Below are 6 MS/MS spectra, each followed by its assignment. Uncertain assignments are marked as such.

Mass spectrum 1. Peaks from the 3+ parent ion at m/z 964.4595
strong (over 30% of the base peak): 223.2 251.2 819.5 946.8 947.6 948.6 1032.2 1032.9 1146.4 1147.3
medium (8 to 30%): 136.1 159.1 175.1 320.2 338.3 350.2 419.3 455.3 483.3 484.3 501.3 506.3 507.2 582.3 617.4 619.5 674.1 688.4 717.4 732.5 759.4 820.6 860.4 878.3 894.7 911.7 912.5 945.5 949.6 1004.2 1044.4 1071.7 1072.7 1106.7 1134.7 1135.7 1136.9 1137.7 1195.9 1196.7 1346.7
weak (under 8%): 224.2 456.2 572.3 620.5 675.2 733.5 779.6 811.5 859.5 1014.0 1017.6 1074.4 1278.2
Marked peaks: 175.1 [y1+ +R], 506.3 [y4+ +FLA], 619.5 [y5+ +I], 732.5 [y6+ +L], 819.5 [y7+ +S], 948.6 [y8+ +E], 1134.7 [y9+ +W], 1346.7 [y11+ +PD], 674.1 [y11++], 860.4 [y14++ +KDE], 946.8 [y16++ +SS], 1032.2 [y18++ +GI], 688.4 [y18+++], 1146.4 [y19++ +C[+125.0477]], 1195.9 [y20++ +V], 251.2 [b2+ +SY], 338.3 [b3+ +S], 501.3 [b4+ +Y], 894.7 [y15-H2O++], 320.2 [b3-H2O+], 483.3 [b4-H2O+], 582.3 [b5-H2O+], 223.2 [a2+], 572.3 [a5+], 136.1 [imm(Y)], 159.1 [imm(W)], 484.3 [b4-H2O+ iso1], 507.2 [y4+ iso1], 620.5 [y5+ iso1], 733.5 [y6+ iso1], 820.6 [y7+ iso1], 949.6 [y8+ iso1], 1135.7 [y9+ iso1]
Peptide call: SYSYVC[+125.0477]GISSKDEPDWESLIFLAR with an M+1 precursor (90%)

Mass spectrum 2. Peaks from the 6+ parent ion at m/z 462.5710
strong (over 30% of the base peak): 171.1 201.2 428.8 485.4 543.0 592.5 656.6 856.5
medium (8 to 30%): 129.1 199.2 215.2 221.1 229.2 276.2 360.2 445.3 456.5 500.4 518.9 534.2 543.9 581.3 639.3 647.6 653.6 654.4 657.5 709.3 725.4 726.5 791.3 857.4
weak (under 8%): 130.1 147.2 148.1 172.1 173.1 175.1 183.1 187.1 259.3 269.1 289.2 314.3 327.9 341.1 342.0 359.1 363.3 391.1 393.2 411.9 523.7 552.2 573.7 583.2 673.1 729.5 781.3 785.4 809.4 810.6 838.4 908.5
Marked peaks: nothing assigned
Peptide call: unassigned

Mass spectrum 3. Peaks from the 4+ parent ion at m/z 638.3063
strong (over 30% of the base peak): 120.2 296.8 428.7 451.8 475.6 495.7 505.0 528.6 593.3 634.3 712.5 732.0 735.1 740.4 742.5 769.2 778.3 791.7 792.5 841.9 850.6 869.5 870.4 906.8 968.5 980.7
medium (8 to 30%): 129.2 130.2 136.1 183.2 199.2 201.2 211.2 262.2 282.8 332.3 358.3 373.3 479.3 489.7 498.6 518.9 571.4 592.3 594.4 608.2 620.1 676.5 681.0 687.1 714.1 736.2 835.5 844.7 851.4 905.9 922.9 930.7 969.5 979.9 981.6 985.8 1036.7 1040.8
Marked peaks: 332.3 [y3+ +GQK], 479.3 [y4+ +F], 593.3 [y5+ +N], 740.4 [y6+ +F], 869.5 [y7+ +E], 968.5 [y8+ +V], 930.7 [y14++], 732.0 [y17+++ +PHV], 211.2 [b2+ +PL], 358.3 [b3+ +F], 592.3 [b5+ +PH], 296.8 [b5++], 428.7 [b10+++], 505.0 [b11+++ +C[+125.0477]], 791.7 [b12++ +A], 528.6 [b12+++], 841.9 [b13++ +V], 905.9 [b14++ +E], 1036.7 [b16++ +FN], 130.2 [y1-NH3+], 183.2 [a2+], 979.9 [y15++ or b15++], 120.2 [imm(F)], 870.4 [y7+ iso1], 969.5 [y8+ iso1]
Peptide call: PLFPHVLC[+125.0477]HNC[+125.0477]AVEFNFGQK (90%)

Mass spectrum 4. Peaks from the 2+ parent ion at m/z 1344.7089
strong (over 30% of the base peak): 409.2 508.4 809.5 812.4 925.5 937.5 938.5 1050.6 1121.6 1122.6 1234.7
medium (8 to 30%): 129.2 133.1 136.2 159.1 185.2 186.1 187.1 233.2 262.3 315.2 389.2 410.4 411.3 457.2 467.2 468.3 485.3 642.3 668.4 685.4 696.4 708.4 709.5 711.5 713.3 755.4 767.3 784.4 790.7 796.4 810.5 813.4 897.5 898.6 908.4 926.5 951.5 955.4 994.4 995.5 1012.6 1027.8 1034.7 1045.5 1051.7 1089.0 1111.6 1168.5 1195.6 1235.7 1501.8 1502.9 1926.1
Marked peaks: 262.3 [y2+ +SR], 409.2 [y3+ +F], 508.4 [y4+ +V], 708.4 [y6+ +SL], 809.5 [y7+ +T], 937.5 [y8+ +Q], 1050.6 [y9+ +L], 1121.6 [y10+ +A], 1234.7 [y11+ +L], 1501.8 [y14+ +PAV], 485.3 [b5+], 713.3 [b6+ +C[+125.0477]], 812.4 [b7+ +V], 925.5 [b8+ +L], 1012.6 [b9+ +S], 467.2 [b5-H2O+], 468.3 [b5-NH3+], 696.4 [b6-NH3+], 908.4 [b8-NH3+], 994.4 [b9-H2O+], 1168.5 [b11-H2O+], 457.2 [a5+], 685.4 [a6+], 784.4 [a7+], 897.5 [a8+], 410.4 [y3+ iso1], 810.5 [y7+ iso1], 813.4 [b7+ iso1], 926.5 [b8+ iso1], 938.5 [y8+ iso1], 1051.7 [y9+ iso1], 1122.6 [y10+ iso1], 1235.7 [y11+ iso1], 1502.9 [y14+ iso1]
Peptide call: GLGQEC[+125.0477]VLSSSPAVLALQTSLVFSR with an M+1 precursor (90%)

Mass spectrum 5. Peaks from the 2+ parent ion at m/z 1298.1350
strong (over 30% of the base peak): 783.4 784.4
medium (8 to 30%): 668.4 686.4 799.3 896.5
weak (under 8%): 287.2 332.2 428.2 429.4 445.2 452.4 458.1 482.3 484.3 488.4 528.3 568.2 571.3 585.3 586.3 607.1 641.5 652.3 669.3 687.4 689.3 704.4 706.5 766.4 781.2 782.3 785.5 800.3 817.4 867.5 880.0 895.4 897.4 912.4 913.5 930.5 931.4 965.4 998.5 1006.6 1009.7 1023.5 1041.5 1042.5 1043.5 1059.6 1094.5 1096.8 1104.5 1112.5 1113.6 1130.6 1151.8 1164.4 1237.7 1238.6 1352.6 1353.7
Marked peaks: 332.2 [y3+ +PTD], 488.4 [y4+ +R], 783.4 [y7+ +PPT], 896.5 [y8+ +L], 1009.7 [y9+ +I], 1237.7 [y10+ +C[+125.0477]], 1352.6 [y11+ +D], 287.2 [b3+ +DGN], 445.2 [b5+ +AS], 704.4 [b8+ +GTT], 817.4 [b9+ +L], 930.5 [b10+ +L], 1059.6 [b11+ +E], 1130.6 [b12+ +A], 571.3 [y5-H2O+], 668.4 [y6-H2O+], 766.4 [y7-NH3+], 428.2 [b5-NH3+], 484.3 [b6-H2O+], 585.3 [b7-H2O+], 799.3 [b9-H2O+], 912.4 [b10-H2O+], 913.5 [b10-NH3+], 1041.5 [b11-H2O+], 1042.5 [b11-NH3+], 1112.5 [b12-H2O+], 686.4 [y6+ or b8-H2O+], 784.4 [y7+ iso1], 897.4 [y8+ iso1], 1043.5 [b11-NH3+ iso1], 1238.6 [y10+ iso1], 1353.7 [y11+ iso1]
Peptide call: DGNASGTTLLEALDC[+125.0477]ILPPTRPTD (90%)

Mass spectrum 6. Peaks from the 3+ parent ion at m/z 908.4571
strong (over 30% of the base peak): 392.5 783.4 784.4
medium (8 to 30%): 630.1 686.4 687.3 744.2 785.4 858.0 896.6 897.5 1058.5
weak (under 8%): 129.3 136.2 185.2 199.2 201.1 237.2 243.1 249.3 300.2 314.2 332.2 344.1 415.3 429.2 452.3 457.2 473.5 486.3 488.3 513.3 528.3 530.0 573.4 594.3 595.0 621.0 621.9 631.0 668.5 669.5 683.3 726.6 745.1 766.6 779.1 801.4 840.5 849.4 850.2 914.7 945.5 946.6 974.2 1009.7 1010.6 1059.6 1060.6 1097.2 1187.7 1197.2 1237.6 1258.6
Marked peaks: 332.2 [y3+ +PTD], 488.3 [y4+ +R], 686.4 [y6+ +PT], 783.4 [y7+ +P], 392.5 [y7++], 896.6 [y8+ +L], 1009.7 [y9+ +I], 1237.6 [y10+ +C[+125.0477]], 415.3 [b4+], 486.3 [b5+ +A], 573.4 [b6+ +S], 945.5 [b10+], 1058.5 [b11+ +L], 594.3 [b12++ +E], 1258.6 [b13+ +A], 630.1 [b13++], 744.2 [b15++ +LD], 858.0 [b16++ +C[+125.0477]], 914.7 [b17++ +I], 314.2 [y3-H2O+], 687.3 [y6+ iso1], 784.4 [y7+ iso1], 897.5 [y8+ iso1], 1059.6 [b11+ iso1]
Peptide call: KDGNASGTTLLEALDC[+125.0477]ILPPTRPTD (90%)

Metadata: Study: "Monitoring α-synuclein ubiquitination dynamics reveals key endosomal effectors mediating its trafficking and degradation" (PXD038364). Species: Homo sapiens. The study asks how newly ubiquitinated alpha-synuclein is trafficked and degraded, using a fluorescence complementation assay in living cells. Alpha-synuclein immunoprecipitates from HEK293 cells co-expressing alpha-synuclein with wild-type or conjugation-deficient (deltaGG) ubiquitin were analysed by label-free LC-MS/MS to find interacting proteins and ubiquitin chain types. Proteins were digested with trypsin. Fragment tolerance: 0.5 m/z.